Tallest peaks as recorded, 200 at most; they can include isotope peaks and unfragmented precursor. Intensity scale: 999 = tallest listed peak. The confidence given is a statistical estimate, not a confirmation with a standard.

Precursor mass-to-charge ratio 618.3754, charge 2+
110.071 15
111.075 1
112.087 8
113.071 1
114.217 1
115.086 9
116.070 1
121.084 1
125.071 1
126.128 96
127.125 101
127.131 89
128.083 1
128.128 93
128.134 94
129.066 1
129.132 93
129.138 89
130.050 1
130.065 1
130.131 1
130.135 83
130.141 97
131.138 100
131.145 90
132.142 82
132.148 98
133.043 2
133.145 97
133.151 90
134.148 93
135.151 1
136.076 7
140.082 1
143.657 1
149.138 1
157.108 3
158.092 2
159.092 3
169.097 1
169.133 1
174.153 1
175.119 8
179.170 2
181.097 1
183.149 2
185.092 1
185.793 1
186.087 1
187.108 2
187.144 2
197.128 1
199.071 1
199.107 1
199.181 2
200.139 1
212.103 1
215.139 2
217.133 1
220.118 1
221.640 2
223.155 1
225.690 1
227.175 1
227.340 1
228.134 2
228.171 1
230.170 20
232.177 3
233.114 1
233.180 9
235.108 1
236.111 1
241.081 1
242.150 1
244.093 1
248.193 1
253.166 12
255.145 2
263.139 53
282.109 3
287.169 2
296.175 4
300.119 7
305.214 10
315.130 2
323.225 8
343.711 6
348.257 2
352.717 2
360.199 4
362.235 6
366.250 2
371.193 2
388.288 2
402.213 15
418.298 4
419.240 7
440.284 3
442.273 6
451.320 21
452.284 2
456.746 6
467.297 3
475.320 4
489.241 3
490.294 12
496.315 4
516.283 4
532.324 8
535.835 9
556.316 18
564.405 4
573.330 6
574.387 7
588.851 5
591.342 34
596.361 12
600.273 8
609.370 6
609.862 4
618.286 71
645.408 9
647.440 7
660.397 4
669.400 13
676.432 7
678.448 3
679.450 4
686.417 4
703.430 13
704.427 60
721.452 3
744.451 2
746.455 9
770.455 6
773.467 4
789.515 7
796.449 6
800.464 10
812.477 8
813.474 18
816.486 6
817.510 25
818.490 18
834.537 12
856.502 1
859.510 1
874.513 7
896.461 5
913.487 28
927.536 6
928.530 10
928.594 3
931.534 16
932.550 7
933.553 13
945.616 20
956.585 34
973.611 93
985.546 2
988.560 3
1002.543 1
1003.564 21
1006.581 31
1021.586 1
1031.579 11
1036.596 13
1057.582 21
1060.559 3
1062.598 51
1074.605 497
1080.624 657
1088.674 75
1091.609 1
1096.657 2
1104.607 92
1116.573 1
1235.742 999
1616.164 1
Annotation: 263.139 y2 | 419.240 y3 | 532.324 y4 | 645.408 y5 | 746.455 y6 | 874.513 y7 | 362.235 b1 | 490.294 b2 | 591.342 b3 | 704.427 b4 | 817.510 b5 | 973.611 b6 | 535.835 b7^2 | 402.213 y3-NH3 | 856.502 y7-H2O | 573.330 b3-H2O | 686.417 b4-H2O | 956.585 b6-NH3 | 676.432 a4 | 789.515 a5 | 945.616 a6 | 609.370 precursor-H2O^2 | 609.862 precursor-NH3^2 | 1235.742 precursor | 112.087 imm. R-NH3 | 305.214 tag ion | 126.128 reporter ion | 127.125 reporter ion | 127.131 reporter ion | 128.128 reporter ion | 128.134 reporter ion | 129.132 reporter ion | 129.138 reporter ion | 130.131 reporter ion | 130.135 reporter ion | 130.141 reporter ion | 131.138 reporter ion | 131.145 reporter ion | 132.142 reporter ion | 132.148 reporter ion | 133.145 reporter ion | 133.151 reporter ion | 134.148 reporter ion | 135.151 reporter ion
Candidates: {"(tmtpro)-GQTLLRPF": 0.80}

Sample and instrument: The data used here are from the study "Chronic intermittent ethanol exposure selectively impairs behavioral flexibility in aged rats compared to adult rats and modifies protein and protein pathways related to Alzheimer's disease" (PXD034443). The sample material stems from Rattus norvegicus. Sample conditions: material: hippocampus; time: young adult (8 weeks old at start); tmt mix: ethanol gavage and water gavage rats; fraction: 13. Digested with trypsin. Tandem mass spectra were obtained on Q Exactive HF.